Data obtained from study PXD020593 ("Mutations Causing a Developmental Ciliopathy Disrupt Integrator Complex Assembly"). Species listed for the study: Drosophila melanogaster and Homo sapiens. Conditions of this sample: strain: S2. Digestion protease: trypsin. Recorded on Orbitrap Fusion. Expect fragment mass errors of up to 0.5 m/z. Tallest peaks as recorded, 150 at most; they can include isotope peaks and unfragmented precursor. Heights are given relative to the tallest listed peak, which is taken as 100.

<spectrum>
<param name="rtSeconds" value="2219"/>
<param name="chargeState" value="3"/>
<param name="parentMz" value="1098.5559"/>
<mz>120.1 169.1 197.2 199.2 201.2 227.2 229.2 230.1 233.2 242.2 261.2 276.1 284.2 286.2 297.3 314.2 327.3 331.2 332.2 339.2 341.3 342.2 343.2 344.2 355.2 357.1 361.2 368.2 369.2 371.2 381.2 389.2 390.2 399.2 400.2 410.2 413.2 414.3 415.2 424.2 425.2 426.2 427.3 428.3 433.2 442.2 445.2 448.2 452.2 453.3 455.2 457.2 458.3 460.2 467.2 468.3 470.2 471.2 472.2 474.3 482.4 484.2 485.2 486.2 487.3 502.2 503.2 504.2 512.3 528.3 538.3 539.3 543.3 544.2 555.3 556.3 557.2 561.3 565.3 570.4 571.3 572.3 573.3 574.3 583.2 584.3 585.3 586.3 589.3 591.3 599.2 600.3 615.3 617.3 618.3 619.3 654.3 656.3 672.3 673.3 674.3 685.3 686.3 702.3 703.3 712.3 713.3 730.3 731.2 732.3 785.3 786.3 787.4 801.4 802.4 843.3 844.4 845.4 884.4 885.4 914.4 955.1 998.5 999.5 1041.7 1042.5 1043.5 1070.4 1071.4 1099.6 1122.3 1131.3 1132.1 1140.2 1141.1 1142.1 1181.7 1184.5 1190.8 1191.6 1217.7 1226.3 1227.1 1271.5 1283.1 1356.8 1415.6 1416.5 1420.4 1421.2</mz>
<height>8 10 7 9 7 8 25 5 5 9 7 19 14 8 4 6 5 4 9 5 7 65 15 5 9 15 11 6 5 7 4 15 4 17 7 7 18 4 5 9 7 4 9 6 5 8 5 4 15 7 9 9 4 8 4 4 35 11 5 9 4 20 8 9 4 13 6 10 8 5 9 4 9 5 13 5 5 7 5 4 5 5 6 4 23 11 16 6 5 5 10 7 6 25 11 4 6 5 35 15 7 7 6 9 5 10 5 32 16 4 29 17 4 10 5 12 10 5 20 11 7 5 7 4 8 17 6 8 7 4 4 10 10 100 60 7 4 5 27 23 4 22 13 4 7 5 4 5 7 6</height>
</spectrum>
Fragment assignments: y2 (276.1); y3 (413.2); y4 (484.2); y5 (585.3); y6 (672.3); y7 (785.3); y8 (884.4); y9 (1070.4); y10 (1184.5); y11 (1271.5); y13 (1415.6); y21 2+ (1140.2); y22 2+ (1190.8); y23 2+ (1226.3); b2 (229.2); b3 (342.2); b4 (455.2); b5 (512.3); b6 (583.2); b7 (730.3); b8 (843.3); b9 (914.4); y6-H2O (654.3); b6-H2O (565.3); b7-H2O (712.3); a2 (201.2); a3 (314.2); a4 (427.3); a6 (555.3); imm(F) (120.1); y3 isotope (414.3); y4 isotope (485.2); b6 isotope (584.3); y5 isotope (586.3); y6 isotope (673.3); b7-H2O isotope (713.3); b7 isotope (731.2); y7 isotope (786.3); y8 isotope (885.4); y9 isotope (1071.4)
Leading candidate: LDILGAFIATPVSSGYC(cam)LGSSNWVLSTAHEK (very strong)
Elemental formula: C148H229N37O46S | Theoretical neutral mass: 3292.6438 Da | Precursor error: +0.6 ppm | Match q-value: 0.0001 | Organism: Drosophila melanogaster | Measured neutral mass: 3292.646 Da | Order taken from the database: L1-D2, P11-L18, G19-S20, E30-K31